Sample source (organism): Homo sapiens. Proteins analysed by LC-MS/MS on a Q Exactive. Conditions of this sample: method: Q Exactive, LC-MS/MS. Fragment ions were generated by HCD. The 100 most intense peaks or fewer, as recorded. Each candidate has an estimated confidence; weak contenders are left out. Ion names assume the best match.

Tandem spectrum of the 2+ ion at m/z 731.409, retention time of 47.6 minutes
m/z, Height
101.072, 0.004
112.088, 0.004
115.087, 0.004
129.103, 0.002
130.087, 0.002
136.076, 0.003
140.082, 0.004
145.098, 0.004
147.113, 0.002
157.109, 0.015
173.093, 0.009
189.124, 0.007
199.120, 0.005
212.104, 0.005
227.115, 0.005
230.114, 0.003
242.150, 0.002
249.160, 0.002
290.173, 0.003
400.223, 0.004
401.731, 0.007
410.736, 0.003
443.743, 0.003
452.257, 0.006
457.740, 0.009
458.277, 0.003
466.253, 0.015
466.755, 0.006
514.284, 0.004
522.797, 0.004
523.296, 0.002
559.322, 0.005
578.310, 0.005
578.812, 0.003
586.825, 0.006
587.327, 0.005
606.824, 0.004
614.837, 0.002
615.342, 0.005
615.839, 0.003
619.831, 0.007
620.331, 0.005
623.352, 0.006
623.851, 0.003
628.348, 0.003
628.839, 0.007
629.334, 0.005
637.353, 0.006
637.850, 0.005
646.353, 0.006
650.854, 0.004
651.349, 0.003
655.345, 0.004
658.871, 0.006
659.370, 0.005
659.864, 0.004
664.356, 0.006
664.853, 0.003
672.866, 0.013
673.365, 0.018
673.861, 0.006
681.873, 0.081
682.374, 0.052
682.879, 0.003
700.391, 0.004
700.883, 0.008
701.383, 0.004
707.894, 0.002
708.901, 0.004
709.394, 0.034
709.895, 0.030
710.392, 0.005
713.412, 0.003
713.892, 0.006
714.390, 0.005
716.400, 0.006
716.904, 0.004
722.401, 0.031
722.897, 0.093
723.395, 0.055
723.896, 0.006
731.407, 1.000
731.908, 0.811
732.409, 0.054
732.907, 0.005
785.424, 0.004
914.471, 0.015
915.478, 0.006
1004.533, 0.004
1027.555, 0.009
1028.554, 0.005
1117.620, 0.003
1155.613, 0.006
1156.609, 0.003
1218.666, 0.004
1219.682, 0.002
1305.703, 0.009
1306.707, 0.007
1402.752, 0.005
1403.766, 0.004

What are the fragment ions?
y2 189.124
y3 290.173
y8++ 452.257
y9 1004.533
y10 1117.620
y11 1218.666
y12 1305.703
b4 458.277
b5 559.322
b6 646.353
b7++ 401.731
b8++ 466.253
b9++ 522.797
b10++ 586.825
b11++ 637.353
b12++ 672.866
y4-H2O 400.223
y5-NH3 514.284
y8-NH3++ 443.743
b2-NH3 227.115
b6-H2O 628.348
b7-NH3 785.424
b8-NH3 914.471
b8-NH3++ 457.740
b9-NH3 1027.555
b10-NH3 1155.613
b10-NH3++ 578.310
b11-NH3++ 628.839
b12-NH3++ 664.356
p-H2O++ 722.401
p-NH3++ 722.897
p++ 731.407
internal TA-CO 145.098
internal TA 173.093
internal QT-H2O 212.104
internal QT 230.114
internal IQ 242.150
Q immonium 101.072
R-NH3 immonium 112.088
b8++ iso1 466.755
b9++ iso1 523.296
b10-NH3++ iso1 578.812
b10++ iso1 587.327
b11-NH3++ iso1 629.334
b11++ iso1 637.850
b12-NH3++ iso1 664.853
b12++ iso1 673.365
b12++ iso2 673.861
p-NH3++ iso1 723.395
p-NH3++ iso2 723.896
p++ iso1 731.908
p++ iso2 732.409
p++ iso3 732.907
b8-NH3 iso1 915.478
b9-NH3 iso1 1028.554
b10-NH3 iso1 1156.609
y12 iso1 1306.707

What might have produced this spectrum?
RSTITSREIQTAV (very high, 99%)

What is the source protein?
Histone H2B type 1-D (H2BC5, P58876), residues 87 to 99 (shared; other genes: 12).